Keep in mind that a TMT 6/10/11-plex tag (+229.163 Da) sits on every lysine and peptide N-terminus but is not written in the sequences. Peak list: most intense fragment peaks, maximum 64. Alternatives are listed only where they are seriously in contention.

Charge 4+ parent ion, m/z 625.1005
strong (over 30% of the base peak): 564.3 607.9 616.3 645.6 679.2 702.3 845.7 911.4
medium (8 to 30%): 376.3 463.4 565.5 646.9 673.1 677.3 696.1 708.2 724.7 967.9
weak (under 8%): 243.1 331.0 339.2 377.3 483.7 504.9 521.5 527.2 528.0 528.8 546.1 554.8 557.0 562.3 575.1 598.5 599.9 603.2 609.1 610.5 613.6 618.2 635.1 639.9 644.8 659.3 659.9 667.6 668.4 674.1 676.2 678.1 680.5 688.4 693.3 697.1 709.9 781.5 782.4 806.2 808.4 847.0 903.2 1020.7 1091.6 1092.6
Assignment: TSEPLHNVQVLNQMITSK (99%)
Modified residues: only the fixed ones
Intensity explained: 45%
Cleavages seen: 8 of 17
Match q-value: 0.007
From protein: Mitotic checkpoint serine/threonine-protein kinase BUB1 (BUB1, O43683)
Location: 158-175
Taxon: Homo sapiens
Peak labels: 376.3 (y1), 377.3 (y1 M+1), 463.4 (y2), 564.3 (y3), 616.3 (a4), 677.3 (y4), 678.1 (y4 M+1), 696.1 (y10²⁺), 724.7 (b11²⁺), 781.5 (b12²⁺), 808.4 (y5), 845.7 (b13²⁺), 911.4 (b14²⁺), 967.9 (b15²⁺)

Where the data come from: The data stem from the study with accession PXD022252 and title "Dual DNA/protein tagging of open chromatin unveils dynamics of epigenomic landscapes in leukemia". Derived from Homo sapiens. Sample conditions: material: nuclear lysate; extract: streptavidin enrichment of biotin-tagged chromatin proteins. The digesting enzyme was trypsin. The instrument in this experiment was LTQ Orbitrap; ions were fragmented by CID. Fragment tolerance: 0.5 m/z.